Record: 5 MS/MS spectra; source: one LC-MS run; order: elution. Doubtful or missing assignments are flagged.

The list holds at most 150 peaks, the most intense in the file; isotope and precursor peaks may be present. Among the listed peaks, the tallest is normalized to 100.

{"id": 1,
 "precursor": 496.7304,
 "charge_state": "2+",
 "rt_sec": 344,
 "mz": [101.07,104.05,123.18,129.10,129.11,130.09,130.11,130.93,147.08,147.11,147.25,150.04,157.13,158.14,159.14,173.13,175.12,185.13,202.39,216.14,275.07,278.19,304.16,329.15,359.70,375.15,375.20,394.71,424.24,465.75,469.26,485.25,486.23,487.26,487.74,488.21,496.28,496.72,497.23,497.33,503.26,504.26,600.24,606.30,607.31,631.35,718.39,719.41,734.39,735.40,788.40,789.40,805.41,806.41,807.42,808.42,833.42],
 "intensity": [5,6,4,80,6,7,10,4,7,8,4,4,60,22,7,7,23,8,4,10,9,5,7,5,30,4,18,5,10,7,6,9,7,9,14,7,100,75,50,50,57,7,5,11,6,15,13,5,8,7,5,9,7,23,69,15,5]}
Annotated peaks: no ion series assigned
Proposed peptide: not identified
Measured neutral mass: 991.446 Da

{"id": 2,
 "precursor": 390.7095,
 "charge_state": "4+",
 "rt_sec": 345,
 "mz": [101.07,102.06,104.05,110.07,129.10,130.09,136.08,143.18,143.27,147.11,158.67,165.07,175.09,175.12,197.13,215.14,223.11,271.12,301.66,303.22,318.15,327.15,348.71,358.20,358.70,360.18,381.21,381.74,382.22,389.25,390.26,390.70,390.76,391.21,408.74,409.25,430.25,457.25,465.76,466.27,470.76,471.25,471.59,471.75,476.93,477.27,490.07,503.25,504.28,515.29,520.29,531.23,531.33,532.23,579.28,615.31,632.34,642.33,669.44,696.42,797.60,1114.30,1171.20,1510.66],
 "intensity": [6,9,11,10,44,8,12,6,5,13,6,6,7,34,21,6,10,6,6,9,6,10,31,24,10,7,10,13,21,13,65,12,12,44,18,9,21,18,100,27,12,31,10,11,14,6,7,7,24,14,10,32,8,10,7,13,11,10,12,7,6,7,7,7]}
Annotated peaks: y(1)+ (175.12) | y(4)+ (531.33) | y(6)++ (408.74) | y(7)++ (465.76) | y(8)++ (515.29) | y(11)+++ (476.93) | b(4)+ (531.23) | y(7)-NH3++ (457.25) | b(2)-NH3+ (271.12) | imm(E) (102.06) | imm(M) (104.05) | y(6)++ M+1 (409.25) | y(7)++ M+1 (466.27)
Proposed peptide: MRENVNERVKER
Match probability: 0.95
Precursor mass error: +5.8 ppm
Source protein: Polyhydroxyalkanoate synthesis regulator (DEACI_0844, A0A8S0WEJ7)
Measured neutral mass: 1558.809 Da
Residues whose order the peaks leave open: R2-N4, E7-R8, V9-E11

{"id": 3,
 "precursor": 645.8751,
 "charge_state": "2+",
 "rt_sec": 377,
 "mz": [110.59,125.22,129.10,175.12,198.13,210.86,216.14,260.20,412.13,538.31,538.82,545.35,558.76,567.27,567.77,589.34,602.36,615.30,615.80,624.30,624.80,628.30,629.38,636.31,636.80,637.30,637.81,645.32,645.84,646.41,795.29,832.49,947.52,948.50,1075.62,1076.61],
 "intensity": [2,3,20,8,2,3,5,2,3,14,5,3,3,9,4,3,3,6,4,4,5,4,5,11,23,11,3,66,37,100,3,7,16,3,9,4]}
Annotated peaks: y(1)+ (175.12) | y(8)+ (832.49) | y(9)+ (947.52) | y(10)+ (1075.62) | y(10)++ (538.31) | y(11)++ (602.36) | b(2)+ (216.14) | b(2)-H2O+ (198.13) | y(10)++ M+1 (538.82)
Proposed peptide: SKKDSSIVVATR
Match probability: 0.90
Precursor mass error: +4.1 ppm
Source protein: Phosphate acyltransferase (plsX, A0A8S0X0R7)
Measured neutral mass: 1289.736 Da
Residues whose order the peaks leave open: S5-T11

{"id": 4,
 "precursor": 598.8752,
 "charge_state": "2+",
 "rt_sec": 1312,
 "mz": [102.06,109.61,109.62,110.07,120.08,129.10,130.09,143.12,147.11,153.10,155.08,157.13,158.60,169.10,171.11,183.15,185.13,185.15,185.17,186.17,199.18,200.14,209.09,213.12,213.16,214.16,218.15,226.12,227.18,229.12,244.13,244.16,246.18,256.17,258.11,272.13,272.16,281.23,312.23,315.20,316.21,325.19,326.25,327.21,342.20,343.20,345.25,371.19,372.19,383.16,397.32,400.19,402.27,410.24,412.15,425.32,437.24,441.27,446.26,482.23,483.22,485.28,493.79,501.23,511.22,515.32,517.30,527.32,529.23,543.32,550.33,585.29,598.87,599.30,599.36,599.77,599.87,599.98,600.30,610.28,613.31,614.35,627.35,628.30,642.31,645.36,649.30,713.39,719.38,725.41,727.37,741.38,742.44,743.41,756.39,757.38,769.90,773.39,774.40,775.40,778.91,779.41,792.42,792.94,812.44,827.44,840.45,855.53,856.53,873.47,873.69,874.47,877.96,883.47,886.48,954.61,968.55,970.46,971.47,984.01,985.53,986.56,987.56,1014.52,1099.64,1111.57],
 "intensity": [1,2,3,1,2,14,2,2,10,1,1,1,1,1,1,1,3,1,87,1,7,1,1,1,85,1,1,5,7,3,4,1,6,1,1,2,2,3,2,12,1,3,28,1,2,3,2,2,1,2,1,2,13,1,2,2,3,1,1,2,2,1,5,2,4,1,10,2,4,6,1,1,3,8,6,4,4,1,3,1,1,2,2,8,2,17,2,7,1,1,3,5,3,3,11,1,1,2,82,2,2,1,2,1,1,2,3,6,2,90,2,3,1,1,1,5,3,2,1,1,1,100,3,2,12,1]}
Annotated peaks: no ion series assigned
Proposed peptide: no confident match
Measured neutral mass: 1195.736 Da
Several fragments fit a peptide of similar m/z: VLLVEQDGVVK, charge 2, m/z 599.86; its peaks: y(1)+ (147.11) | b(2)+ (213.16) | y(2)+ (246.18) | b(3)+ (326.25) | y(3)+ (345.25) | y(4)+ (402.27) | b(4)+ (425.32) | y(6)+ (645.36) | y(7)+ (774.40) | y(8)+ (873.47) | y(9)+ (986.56) | y(10)+ (1099.64)

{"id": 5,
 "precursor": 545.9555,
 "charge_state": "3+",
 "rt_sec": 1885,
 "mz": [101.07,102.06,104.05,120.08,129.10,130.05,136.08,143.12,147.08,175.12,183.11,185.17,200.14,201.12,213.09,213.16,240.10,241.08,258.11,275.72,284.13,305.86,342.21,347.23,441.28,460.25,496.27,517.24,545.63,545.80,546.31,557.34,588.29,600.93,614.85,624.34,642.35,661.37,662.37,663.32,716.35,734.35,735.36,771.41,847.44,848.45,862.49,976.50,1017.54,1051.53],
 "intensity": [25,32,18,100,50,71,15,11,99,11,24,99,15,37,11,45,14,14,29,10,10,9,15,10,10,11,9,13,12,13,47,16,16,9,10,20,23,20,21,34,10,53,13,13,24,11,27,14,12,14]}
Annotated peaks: y(1)+ (147.08) | y(5)+ (663.32) | y(6)+ (734.35) | y(7)+ (847.44) | y(9)+ (1051.53) | b(2)+ (213.16) | b(3)+ (342.21) | b(7)+ (642.35) | y(1)-NH3+ (130.05) | y(2)-H2O+ (258.11) | y(6)-H2O+ (716.35) | y(8)-H2O+ (976.50) | b(5)-H2O+ (496.27) | b(7)-H2O+ (624.34) | b(8)-H2O+ (771.41) | a(2)+ (185.17) | AK internal (200.14) | imm(Q) (101.07) | imm(E) (102.06) | imm(M) (104.05) | imm(F) (120.08) | y(7)+ M+1 (848.45)
Proposed peptide: LVETAAGFLAKQMEQ
Match probability: 0.99
Precursor mass error: +6.6 ppm
Source protein: Stage V sporulation protein T (DEACI_0532, A0A8S0W1U2)
Measured neutral mass: 1634.845 Da
Residues whose order the peaks leave open: L1-V2, T4-A6, K11-E14

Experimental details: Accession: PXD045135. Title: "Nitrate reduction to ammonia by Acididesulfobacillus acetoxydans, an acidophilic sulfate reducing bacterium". Organism of origin: Acididesulfobacillus acetoxydans. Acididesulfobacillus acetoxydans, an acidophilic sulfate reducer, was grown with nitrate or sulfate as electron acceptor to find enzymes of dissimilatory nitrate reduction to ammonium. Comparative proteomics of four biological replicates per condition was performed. Conditions of this sample: strain: DSM 29876; material: cells; medium: anoxic basal medium with glycerol and yeast extract; time: mid-exponential phase; treatment: sulfate as electron acceptor (20 mM sulfate). Enzyme: trypsin. Instrument and fragmentation method: Orbitrap Exploris 480, HCD.